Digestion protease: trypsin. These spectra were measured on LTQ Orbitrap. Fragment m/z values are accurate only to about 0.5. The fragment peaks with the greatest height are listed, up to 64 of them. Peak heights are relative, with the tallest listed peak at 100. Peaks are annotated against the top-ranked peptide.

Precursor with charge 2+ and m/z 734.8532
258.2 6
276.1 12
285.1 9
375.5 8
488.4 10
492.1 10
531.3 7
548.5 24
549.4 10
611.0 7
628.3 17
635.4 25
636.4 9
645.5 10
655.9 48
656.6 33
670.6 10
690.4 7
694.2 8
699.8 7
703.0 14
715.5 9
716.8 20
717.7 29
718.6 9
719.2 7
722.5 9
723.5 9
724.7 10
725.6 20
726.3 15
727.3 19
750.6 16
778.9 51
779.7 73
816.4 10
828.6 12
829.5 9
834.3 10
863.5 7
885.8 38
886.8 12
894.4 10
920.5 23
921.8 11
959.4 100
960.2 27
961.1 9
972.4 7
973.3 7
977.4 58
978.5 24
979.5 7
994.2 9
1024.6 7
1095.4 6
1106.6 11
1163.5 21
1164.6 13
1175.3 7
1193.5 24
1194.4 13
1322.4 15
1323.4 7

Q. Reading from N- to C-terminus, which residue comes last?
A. K, that is, lysine.

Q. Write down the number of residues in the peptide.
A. Number of residues: 14.

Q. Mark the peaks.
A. y9 (977.4) | y12++ (655.9) | y5 (635.4) | b12 (1193.5) | y9 13C (978.5) | y8 (920.5) | y11 (1163.5) | p-H2O++ (725.6) | b13 (1322.4) | b12 13C (1194.4) | y11 13C (1164.6) | y2 (276.1) | y10 (1106.6) | b5 (492.1) | b9 (834.3) | y4 (488.4) | b9-H2O (816.4) | y5 13C (636.4) | b13 13C (1323.4) | b12-H2O (1175.3) | y7 (863.5) | y13-H2O++ (690.4) | b6-H2O (531.3) | y2-H2O (258.2)

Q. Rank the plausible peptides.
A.
  ASFGEGGEVM[Oxidation]LVEK (99%)

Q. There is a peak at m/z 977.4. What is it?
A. m/z 977.4 = y9; the last 9 residues (GGEVMLVEK), charge 1+.